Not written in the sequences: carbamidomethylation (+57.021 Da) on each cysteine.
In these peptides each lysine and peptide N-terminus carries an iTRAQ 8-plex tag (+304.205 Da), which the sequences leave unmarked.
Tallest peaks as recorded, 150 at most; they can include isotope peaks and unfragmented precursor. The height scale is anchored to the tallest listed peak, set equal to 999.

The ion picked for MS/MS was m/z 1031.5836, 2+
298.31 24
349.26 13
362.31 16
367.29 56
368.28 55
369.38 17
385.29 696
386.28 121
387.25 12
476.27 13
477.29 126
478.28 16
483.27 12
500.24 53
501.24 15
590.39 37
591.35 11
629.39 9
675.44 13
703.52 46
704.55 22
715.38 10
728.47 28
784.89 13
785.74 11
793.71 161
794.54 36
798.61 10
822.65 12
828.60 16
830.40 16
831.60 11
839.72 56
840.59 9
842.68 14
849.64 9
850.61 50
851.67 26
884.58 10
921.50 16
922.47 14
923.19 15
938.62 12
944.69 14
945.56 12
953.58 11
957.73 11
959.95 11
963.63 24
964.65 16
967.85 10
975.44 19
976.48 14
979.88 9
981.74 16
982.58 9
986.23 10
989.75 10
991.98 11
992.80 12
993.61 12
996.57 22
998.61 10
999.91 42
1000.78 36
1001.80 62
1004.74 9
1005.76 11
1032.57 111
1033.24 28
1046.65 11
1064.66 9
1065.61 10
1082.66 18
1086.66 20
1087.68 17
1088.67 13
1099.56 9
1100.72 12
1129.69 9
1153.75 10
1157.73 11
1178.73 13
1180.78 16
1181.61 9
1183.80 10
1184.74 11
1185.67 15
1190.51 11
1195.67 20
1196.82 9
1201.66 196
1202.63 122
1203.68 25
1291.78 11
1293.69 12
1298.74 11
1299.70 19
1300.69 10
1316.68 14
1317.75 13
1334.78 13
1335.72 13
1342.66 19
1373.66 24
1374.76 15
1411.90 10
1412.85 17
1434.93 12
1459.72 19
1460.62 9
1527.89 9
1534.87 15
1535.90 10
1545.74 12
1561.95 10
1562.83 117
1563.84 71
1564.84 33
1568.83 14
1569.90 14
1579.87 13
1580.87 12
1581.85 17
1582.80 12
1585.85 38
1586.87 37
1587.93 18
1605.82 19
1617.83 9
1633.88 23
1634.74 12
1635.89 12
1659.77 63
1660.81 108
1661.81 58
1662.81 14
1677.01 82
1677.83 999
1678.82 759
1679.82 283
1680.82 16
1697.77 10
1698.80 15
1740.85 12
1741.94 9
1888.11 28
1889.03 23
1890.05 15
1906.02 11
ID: GDLLFLTNRVEDPIR (prob. 0.99)
Elemental formula: C85[13C]7H152N25[15N]O27; Monoisotopic mass: 2061.1525 Da; Matched intensity: 60%; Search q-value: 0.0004; Neutral mass: 2061.153 Da; Residues whose order the peaks leave open: G1-D2, T7-R9, V10-E11, P13-I14
Peak assignments: y(3)+ at 385.29 | y(4)+ at 500.24 | y(6)+ at 728.47 | y(13)+ at 1585.85 | y(13)++ at 793.71 | b(2)+ at 477.29 | b(3)+ at 590.39 | b(4)+ at 703.52 | b(5)+ at 850.61 | b(6)+ at 963.63 | b(11)+ at 1562.83 | b(12)+ at 1677.83 | b(14)+ at 1888.11 | y(3)-H2O+ at 367.29 | b(12)-H2O+ at 1659.77 | b(12)-NH3+ at 1660.81 | y(3)+ 13C at 386.28 | b(2)+ 13C at 478.28 | y(4)+ 13C at 501.24 | b(3)+ 13C at 591.35 | b(4)+ 13C at 704.55 | b(5)+ 13C at 851.67 | b(6)+ 13C at 964.65 | b(11)+ 13C at 1563.84 | y(13)+ 13C at 1586.87 | b(12)-NH3+ 13C at 1661.81 | b(12)+ 13C at 1678.82 | b(14)+ 13C at 1889.03

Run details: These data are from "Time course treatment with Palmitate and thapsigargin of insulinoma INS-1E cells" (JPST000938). Material from Rattus rattus was analysed. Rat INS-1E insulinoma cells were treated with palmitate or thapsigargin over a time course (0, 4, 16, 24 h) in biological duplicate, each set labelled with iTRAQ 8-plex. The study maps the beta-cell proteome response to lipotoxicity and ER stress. Sample conditions: material: INS-1E insulinoma cells; strain: INS-1E. Digestion protease: trypsin. Run on LTQ Orbitrap Velos, fragmented with CID. Fragment tolerance: 0.5 m/z.